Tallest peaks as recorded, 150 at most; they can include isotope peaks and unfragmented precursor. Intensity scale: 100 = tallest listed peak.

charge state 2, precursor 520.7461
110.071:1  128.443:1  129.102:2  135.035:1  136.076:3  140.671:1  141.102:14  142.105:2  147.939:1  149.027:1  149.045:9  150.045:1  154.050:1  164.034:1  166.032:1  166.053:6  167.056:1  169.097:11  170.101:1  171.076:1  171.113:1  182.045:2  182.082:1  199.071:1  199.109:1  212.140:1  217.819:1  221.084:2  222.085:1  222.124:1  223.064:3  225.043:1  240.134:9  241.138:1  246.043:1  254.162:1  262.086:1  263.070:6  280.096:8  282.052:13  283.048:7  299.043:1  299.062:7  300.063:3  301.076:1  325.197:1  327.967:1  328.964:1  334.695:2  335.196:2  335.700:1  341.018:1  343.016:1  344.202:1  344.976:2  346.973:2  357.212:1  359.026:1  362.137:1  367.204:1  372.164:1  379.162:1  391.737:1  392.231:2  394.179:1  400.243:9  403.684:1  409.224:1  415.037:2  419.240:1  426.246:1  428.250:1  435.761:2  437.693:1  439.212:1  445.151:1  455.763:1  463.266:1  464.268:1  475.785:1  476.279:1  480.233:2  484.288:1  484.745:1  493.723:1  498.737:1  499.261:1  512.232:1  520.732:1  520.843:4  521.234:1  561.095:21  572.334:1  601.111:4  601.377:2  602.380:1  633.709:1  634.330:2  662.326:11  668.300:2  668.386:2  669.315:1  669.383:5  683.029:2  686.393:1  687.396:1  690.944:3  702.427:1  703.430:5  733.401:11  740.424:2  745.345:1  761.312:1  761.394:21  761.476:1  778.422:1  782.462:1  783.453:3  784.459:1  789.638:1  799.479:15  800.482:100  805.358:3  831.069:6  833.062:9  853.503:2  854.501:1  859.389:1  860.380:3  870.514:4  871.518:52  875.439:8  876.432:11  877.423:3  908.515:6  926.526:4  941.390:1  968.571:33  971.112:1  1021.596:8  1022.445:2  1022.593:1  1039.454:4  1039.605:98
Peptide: APRSSYVNM(+15.99) (confidence 90%)
Mods: oxidation on M9; Elemental formula: C43H69N13O15S; Theoretical neutral mass: 1039.4757 Da; Precursor mass error: +1.9 ppm; Explained intensity: 16%; Bond coverage: 6 of 8; Protein match: Protein bicaudal C homolog 1 (BICC1, Q9H694); Order not shown by the fragments: A1-P2
Marked peaks: 761.394 [b7] | 141.102 [a2] | 169.097 [b2] | 733.401 [a7] | 662.326 [b6] | 875.439 [b8] | 280.096 [y2] | 263.070 [y2-17] | 166.053 [y1] | 136.076 [imm(Y)] | 142.105 [a2 iso1] | 634.330 [a6] | 170.101 [b2 iso1] | 362.137 [y3-17] | 499.261 [b5] | 262.086 [y2-18] | 379.162 [y3] | 325.197 [b3] | 167.056 [y1 iso1] | 512.232 [p-17^2]

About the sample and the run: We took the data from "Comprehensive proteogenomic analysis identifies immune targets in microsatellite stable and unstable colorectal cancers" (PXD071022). The analysed material came from Homo sapiens. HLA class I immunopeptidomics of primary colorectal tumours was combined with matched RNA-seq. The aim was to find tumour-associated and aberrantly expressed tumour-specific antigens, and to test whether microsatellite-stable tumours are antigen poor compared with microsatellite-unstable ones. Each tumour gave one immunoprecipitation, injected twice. Sample details: material: primary tumor tissue (colon); clinical group: colorectal adenocarcinoma; extract: HLA class I peptides (W6/32 immunoprecipitation). The samples were not digested with a protease. Acquisition instrument: Orbitrap Ascend.